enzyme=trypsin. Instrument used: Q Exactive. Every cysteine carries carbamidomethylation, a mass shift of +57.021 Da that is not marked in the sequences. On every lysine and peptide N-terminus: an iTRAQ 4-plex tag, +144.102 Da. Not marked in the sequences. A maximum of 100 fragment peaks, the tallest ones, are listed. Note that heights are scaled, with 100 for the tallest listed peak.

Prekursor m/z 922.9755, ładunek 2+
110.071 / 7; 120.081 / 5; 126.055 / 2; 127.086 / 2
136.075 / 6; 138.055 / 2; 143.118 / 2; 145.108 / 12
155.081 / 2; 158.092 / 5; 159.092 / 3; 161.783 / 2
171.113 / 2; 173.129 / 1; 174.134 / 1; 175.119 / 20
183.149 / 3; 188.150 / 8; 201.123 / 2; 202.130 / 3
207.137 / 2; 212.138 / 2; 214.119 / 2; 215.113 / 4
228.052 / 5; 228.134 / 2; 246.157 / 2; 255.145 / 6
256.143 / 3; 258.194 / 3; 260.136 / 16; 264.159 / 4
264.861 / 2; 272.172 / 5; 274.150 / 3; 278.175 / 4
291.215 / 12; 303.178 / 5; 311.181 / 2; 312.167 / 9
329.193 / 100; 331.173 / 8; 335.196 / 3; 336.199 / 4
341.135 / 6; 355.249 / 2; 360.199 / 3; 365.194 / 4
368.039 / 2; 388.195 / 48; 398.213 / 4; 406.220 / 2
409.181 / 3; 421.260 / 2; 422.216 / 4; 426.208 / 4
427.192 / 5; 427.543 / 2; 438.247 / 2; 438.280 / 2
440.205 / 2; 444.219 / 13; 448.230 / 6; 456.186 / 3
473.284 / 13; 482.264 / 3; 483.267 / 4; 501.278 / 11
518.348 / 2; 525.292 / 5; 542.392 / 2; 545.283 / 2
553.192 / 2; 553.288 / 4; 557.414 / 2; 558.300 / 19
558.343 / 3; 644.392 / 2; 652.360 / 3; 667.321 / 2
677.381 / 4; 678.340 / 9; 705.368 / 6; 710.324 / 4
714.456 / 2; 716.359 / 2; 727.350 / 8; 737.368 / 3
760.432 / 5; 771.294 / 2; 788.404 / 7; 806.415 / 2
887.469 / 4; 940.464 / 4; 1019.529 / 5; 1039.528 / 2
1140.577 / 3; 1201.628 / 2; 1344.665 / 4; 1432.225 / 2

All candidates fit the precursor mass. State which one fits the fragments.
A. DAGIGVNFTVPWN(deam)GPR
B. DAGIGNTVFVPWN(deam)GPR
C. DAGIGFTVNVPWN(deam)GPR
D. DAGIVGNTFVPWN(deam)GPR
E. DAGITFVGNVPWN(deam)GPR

C = DAGIGFTVNVPWN(deam)GPR.

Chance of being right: 0.99
Marked peaks: 175.119 (y1) | 272.172 (y2) | 329.193 (y3) | 444.219 (y4) | 727.350 (y6) | 940.464 (y8) | 1039.528 (y9) | 1140.577 (y10) | 1344.665 (y12) | 260.136 (b1) | 331.173 (b2) | 388.195 (b3) | 501.278 (b4) | 558.300 (b5) | 705.368 (b6) | 806.415 (b7) | 1019.529 (b9) | 158.092 (y1-NH3) | 255.145 (y2-NH3) | 311.181 (y3-H2O) | 312.167 (y3-NH3) | 426.208 (y4-H2O) | 427.192 (y4-NH3) | 710.324 (y6-NH3) | 483.267 (b4-H2O) | 788.404 (b7-H2O) | 887.469 (b8-H2O) | 303.178 (a2) | 360.199 (a3) | 473.284 (a4) | 127.086 (internal-GP-CO) | 143.118 (internal-GI-CO) | 155.081 (internal-GP) | 171.113 (internal-GI) | 173.129 (internal-TV-CO) | 201.123 (internal-TV) | 214.119 (internal-VN) | 228.134 (internal-GIG) | 456.186 (internal-PWN(deam)G) | 120.081 (F immonium) | 159.092 (W immonium) | 145.108 (whole tag)